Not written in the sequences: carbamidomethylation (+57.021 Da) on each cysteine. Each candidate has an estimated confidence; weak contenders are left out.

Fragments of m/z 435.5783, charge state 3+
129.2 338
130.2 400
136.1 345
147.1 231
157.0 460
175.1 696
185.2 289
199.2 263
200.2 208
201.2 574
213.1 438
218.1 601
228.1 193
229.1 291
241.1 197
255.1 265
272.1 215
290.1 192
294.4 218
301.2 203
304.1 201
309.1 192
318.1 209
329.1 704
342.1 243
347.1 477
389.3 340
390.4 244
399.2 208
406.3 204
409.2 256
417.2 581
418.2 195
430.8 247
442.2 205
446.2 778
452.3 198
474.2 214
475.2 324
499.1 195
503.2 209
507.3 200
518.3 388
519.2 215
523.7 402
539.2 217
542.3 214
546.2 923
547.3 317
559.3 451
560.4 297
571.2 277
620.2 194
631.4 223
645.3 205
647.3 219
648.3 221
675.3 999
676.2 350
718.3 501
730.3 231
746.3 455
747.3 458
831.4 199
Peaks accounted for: 675.3 b5 | 546.2 b4 | 446.2 y4 | 218.1 y2 | 417.2 b3 | 347.1 y3 | 746.3 b6 | 559.3 y5 | 518.3 y9²⁺ | 676.2 b5 iso1 | 389.3 a3 | 129.2 a1 | 547.3 b4 iso1 | 147.1 y1 | 542.3 y5-NH3 | 399.2 b3-H2O | 418.2 b3 iso1
Putative IDs:
1. RLFEEALVEAK (prob. 99%)
Share of listed intensity explained: 37%
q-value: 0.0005
Protein: RNAse R (Tery_1511, Q115M8)
Position in protein: 60-70
Precursor neutral mass: 1303.713 Da
Order not shown by the fragments: R1-L2

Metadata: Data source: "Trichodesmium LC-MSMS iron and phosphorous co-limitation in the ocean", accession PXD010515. The origin of the sample is Trichodesmium erythraeum IMS101. Conditions of this sample: strain: IMS101. The proteins had been digested by trypsin. The measurements were made on Orbitrap Fusion. Fragment m/z values are accurate only to about 0.5.